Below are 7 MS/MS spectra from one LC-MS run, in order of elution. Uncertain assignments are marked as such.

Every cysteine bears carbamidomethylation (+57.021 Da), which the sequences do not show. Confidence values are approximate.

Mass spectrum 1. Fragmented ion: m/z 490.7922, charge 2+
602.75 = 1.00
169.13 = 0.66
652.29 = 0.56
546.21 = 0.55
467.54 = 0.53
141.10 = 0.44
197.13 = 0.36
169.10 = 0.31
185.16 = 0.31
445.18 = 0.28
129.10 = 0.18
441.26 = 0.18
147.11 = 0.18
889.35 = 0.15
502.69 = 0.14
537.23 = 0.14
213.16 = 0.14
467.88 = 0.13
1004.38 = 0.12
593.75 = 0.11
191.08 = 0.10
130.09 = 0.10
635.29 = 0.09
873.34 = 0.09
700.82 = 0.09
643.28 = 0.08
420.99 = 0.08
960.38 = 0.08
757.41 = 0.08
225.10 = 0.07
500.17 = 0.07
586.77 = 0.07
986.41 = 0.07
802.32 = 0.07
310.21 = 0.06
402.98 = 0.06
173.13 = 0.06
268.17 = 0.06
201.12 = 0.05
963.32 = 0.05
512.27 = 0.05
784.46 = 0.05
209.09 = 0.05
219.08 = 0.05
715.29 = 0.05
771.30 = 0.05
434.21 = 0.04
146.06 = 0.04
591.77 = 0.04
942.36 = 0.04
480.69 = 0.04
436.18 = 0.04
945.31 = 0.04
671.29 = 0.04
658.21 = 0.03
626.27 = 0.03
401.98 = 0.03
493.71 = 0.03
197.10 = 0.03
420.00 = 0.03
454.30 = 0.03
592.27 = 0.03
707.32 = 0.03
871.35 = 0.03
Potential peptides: {"VPSDKPPIK": "95%"}
Mass error: -0.4 ppm; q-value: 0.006; Observed mass: 979.570 Da
Labelled peaks: y1-H2O 129.10, y1-NH3 130.09, y1 147.11, a2 169.13, b2 197.13, y8^2 441.26, y4 454.30, y7 784.46

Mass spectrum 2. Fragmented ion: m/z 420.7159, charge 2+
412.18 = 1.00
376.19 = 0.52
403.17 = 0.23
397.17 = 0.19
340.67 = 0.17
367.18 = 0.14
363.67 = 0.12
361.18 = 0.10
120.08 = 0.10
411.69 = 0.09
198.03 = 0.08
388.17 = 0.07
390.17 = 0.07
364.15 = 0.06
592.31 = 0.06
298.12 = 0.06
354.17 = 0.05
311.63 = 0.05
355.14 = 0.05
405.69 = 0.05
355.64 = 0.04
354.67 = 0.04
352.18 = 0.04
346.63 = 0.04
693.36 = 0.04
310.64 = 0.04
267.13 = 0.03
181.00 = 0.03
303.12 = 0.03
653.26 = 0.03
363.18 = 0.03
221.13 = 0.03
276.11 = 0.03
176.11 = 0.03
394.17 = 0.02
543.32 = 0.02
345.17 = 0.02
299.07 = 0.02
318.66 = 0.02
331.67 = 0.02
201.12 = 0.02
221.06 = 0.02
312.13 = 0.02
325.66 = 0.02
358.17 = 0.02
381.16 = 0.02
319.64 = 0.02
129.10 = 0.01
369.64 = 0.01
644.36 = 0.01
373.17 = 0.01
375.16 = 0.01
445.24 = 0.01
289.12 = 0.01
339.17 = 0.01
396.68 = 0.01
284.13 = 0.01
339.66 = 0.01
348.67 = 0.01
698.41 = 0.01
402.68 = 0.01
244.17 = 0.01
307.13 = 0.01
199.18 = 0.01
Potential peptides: {"FTFSGGPK": "90%"}
Mass error: -0.6 ppm; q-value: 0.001; Observed mass: 839.417 Da
Labelled peaks: imm(F) 120.08, y1-H2O 129.10, a2 221.13, y2 244.17, y5 445.24, y6 592.31, y7 693.36

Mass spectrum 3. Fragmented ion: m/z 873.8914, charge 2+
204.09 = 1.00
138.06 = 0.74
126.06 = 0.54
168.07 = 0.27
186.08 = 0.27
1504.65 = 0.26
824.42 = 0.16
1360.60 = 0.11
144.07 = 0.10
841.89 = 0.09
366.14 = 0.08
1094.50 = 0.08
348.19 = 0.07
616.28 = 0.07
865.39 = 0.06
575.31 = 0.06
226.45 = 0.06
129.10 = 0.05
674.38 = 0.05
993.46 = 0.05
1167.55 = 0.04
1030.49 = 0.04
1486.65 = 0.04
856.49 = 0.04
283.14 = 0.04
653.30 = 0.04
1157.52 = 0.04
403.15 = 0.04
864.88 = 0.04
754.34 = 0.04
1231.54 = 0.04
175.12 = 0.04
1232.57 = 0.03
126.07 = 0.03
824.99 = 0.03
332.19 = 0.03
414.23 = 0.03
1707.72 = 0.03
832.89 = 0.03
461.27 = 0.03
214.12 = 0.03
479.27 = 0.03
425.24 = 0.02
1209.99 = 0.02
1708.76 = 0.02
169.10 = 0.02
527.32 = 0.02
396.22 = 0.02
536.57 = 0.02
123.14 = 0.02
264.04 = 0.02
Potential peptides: {"TGDEIHTSMEAGPM[+15.9949]VR": "75%", "TGDEIHTSM[+15.9949]EAGPMVR": "10%"}
Observed mass: 1745.768 Da
Labelled peaks for the first candidate: y1 175.12, b4 403.15, y5 575.31, y11^2 616.28, b6 653.30, b7 754.34, p-CH4SO^2 841.89, p-H2O^2 864.88, p-NH3^2 865.39, y9 993.46, y10 1094.50, y11 1231.54

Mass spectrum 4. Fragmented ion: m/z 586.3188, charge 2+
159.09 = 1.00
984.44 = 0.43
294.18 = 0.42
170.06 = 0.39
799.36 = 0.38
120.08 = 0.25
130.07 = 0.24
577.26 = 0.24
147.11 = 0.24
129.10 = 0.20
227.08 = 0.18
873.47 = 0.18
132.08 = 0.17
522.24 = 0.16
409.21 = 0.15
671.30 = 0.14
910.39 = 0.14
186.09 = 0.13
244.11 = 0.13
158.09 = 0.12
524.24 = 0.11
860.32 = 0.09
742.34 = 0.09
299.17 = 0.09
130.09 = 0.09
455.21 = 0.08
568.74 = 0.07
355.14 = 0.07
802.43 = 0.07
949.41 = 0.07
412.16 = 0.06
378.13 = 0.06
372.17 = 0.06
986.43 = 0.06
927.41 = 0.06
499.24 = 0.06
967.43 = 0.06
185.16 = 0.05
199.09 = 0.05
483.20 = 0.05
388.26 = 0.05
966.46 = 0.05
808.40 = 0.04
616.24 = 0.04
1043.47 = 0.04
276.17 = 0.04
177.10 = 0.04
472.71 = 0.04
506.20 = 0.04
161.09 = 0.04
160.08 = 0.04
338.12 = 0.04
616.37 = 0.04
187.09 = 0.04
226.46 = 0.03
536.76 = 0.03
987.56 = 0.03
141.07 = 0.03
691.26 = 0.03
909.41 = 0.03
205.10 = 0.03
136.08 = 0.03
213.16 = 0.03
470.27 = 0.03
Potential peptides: {"NAIAADIDGLAK": "90%"}
Mass error: -1.2 ppm; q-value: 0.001; Observed mass: 1170.623 Da
Labelled peaks: y1-H2O 129.10, y1-NH3 130.09, y1 147.11, a2 158.09, b2 186.09, b3 299.17, y4 388.26, y6 616.37, y8 802.43, y9 873.47

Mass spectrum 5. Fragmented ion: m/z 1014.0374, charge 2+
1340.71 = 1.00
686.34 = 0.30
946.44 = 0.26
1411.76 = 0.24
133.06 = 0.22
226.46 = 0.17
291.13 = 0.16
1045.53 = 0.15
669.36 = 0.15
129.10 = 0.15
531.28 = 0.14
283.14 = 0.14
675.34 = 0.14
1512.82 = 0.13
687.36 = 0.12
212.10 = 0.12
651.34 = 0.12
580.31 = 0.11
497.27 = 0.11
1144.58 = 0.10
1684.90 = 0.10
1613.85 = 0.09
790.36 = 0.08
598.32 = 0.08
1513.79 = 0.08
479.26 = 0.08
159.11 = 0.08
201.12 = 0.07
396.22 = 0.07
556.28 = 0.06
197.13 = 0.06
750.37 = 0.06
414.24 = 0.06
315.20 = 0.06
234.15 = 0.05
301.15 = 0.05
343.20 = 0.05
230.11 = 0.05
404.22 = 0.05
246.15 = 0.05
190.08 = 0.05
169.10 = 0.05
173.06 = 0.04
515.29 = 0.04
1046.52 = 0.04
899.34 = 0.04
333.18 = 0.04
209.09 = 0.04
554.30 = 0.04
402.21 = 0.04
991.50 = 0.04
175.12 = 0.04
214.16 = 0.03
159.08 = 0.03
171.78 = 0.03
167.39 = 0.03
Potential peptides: {"ASAIATTAPVVVGVDGSPASEK": "99%"}
Mass error: +1.0 ppm; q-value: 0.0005; Observed mass: 2026.060 Da
Labelled peaks: y1-H2O 129.10, b2 159.08, AP internal 169.10, DG internal 173.06, PV internal 197.13, b3-H2O 212.10, b3 230.11, a4 315.20, b4 343.20, b5-H2O 396.22, b5 414.24, b6-H2O 497.27, y5 531.28, b7-H2O 598.32, b8-H2O 669.36, y7 675.34, b8 687.36, y8 790.36, y10 946.44, y11 1045.53, y12 1144.58, y14 1340.71, y15 1411.76, y17 1613.85, y18 1684.90

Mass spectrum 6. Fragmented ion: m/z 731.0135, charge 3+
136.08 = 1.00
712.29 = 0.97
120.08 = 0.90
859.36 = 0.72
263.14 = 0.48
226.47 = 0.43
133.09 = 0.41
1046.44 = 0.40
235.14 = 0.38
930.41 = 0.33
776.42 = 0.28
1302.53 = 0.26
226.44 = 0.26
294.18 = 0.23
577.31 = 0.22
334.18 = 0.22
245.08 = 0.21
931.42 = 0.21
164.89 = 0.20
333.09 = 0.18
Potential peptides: {"YVALTDILGAEDAFGDMDFK": "90%"}
Mass error: -0.2 ppm; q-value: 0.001; Observed mass: 2190.019 Da
Labelled peaks: imm(F) 120.08, imm(Y) 136.08, a2 235.14, ED internal 245.08, b2 263.14, y2 294.18, b3 334.18, y6 712.29, b7 776.42, y7 859.36, y8 930.41, y12 1302.53

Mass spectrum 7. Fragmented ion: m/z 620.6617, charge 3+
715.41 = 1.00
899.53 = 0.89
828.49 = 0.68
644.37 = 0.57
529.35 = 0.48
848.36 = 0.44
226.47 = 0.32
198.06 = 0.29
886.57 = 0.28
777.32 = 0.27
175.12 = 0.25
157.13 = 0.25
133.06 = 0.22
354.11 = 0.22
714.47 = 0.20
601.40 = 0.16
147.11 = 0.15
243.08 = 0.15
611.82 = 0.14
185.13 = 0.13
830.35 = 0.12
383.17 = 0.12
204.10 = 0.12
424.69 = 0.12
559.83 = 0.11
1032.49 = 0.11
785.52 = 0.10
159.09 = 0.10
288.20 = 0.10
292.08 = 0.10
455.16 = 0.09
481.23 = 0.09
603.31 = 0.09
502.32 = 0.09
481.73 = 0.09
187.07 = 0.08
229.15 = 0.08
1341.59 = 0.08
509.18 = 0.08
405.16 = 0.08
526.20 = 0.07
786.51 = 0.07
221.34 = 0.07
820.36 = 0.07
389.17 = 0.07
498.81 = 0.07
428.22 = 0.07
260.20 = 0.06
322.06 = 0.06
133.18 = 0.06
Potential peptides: {"MCLSGIDAIALADQLIR": "99%"}
Mass error: -0.7 ppm; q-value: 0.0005; Observed mass: 1858.963 Da
Labelled peaks: AI-CO internal 157.13, y1 175.12, AI internal 185.13, DA internal 187.07, y2 288.20, b2 292.08, b3 405.16, LADQ internal 428.22, y4 529.35, y5 644.37, y6 715.41, b7 777.32, y7 828.49, b8-H2O 830.35, b8 848.36, y8 899.53, b10 1032.49

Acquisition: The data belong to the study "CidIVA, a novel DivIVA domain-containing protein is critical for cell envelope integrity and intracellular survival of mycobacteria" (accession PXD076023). Experimental condition: organism: Mycobacterium smegmatis; material: cell lysate immunoprecipitate; treatment: anti-FLAG pull-down; time: 12 h growth. Cleavage enzyme: trypsin. Fragment spectra were generated by HCD and measured on orbitrap.